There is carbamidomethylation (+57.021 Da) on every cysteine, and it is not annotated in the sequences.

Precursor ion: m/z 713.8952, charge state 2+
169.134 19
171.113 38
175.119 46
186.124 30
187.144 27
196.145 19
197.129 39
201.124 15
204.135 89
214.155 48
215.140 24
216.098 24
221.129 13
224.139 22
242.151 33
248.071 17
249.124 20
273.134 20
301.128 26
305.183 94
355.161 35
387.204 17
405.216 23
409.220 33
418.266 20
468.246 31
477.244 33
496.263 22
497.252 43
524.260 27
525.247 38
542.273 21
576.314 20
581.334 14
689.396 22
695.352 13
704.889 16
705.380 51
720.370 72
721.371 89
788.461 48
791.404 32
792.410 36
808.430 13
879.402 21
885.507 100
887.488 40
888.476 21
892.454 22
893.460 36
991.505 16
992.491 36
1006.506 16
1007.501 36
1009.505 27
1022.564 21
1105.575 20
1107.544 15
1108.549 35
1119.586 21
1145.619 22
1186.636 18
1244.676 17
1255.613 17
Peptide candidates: no reliable match
Precursor neutral mass: 1425.776 Da

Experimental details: The sample was digested using trypsin. Data acquired on Q Exactive.